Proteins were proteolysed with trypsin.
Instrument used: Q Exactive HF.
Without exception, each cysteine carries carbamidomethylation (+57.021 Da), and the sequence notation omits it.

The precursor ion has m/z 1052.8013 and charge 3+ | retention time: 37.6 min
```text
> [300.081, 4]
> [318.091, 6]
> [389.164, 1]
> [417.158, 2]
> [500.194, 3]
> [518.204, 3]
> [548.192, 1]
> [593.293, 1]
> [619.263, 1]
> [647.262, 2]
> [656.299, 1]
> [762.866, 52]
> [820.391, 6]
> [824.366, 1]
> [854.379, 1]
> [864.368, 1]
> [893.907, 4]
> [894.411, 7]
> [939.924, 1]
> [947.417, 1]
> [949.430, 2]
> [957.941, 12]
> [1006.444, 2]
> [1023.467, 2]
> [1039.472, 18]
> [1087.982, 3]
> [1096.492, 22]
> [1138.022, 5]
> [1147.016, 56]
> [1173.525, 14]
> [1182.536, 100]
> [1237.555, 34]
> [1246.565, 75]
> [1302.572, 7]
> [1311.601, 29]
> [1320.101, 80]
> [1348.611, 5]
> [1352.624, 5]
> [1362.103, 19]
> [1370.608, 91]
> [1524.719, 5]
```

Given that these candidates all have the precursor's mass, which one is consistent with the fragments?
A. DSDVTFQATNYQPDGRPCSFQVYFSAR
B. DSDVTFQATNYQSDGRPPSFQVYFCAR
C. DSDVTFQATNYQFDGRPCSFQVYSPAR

Choice C, DSDVTFQATNYQFDGRPCSFQVYSPAR. The matched b and y ions number 13 for A, 14 for B and 17 for C.

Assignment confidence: 99%
Assigned peaks:
593.293: y5
1311.601: y11
656.299: y11++
1524.719: y13 +GR
762.866: y13++
893.907: y15++ +FD
957.941: y16++ +Q
1039.472: y17++ +Y
1096.492: y18++ +N
1147.016: y19++ +T
1182.536: y20++ +A
1246.565: y21++ +Q
1320.101: y22++ +F
1370.608: y23++ +T
318.091: b3 +DSD
417.158: b4 +V
518.204: b5 +T
864.368: b8 +FQA
949.430: y16-NH3++
1087.982: y18-NH3++
1138.022: y19-H2O++
1173.525: y20-H2O++
1237.555: y21-H2O++
1362.103: y23-NH3++
300.081: b3-H2O
500.194: b5-H2O
647.262: b6-H2O
389.164: a4
894.411: y15++ iso1